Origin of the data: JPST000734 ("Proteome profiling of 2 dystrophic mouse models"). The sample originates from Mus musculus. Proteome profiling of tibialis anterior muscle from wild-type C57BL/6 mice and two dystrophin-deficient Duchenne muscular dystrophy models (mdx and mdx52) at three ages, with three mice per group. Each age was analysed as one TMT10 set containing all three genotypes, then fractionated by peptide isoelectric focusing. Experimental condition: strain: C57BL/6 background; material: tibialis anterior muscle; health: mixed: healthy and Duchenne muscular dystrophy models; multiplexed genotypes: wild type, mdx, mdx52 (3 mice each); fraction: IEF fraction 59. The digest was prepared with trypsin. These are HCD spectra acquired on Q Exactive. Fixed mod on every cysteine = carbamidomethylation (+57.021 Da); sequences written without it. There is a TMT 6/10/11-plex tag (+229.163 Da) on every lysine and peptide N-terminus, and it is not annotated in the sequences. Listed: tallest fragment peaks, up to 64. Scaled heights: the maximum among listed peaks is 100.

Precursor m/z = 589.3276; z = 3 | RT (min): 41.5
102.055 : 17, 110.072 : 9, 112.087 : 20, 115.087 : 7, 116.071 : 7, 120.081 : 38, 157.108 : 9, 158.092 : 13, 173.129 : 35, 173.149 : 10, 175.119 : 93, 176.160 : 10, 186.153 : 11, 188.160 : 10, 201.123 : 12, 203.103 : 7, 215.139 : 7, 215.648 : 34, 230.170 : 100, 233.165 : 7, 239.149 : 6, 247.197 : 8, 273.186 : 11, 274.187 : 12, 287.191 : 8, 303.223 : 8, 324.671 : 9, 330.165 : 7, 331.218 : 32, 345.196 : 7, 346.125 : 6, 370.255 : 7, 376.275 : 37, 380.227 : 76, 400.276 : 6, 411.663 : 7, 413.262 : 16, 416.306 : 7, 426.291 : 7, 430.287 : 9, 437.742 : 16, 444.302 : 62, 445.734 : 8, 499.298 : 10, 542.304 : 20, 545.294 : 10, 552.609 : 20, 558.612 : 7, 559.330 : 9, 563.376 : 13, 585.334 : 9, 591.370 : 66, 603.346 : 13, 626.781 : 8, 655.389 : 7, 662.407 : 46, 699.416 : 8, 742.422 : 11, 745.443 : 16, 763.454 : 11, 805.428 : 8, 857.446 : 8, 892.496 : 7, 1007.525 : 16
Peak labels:
m/z 175.119: y1
m/z 430.287: y3
m/z 215.648: y3(2+)
m/z 559.330: y4
m/z 380.227: y6(2+)
m/z 437.742: y7(2+)
m/z 331.218: b1
m/z 444.302: b2
m/z 591.370: b3
m/z 662.407: b4
m/z 763.454: b5
m/z 892.496: b6
m/z 1007.525: b7
m/z 157.108: y1-H2O
m/z 158.092: y1-NH3
m/z 413.262: y3-NH3
m/z 542.304: y4-NH3
m/z 655.389: y5-NH3
m/z 742.422: y6-NH3
m/z 857.446: y7-NH3
m/z 426.291: b2-H2O
m/z 745.443: b5-H2O
m/z 303.223: a1
m/z 416.306: a2
m/z 563.376: a3
m/z 173.129: internal SL-CO
m/z 201.123: internal SL
m/z 330.165: internal SLE
m/z 346.125: internal TED
m/z 102.055: immonium E
m/z 112.087: immonium R-NH3
m/z 120.081: immonium F
m/z 230.170: intact tag
Best candidate: TLFATEDSLEVRR
Match confidence: 98%
Calculated monoisotopic mass: 1764.9573 Da
Precursor mass error: +2.1 ppm
Intensity explained: 73%
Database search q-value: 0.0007
From protein: Unconventional myosin-Ic (Myo1c, Q9WTI7)
Location: 722-734
Taxon: Mus musculus
Precursor neutral mass: 1764.961 Da
Residues the ladder does not order: S8-L9, V11-R12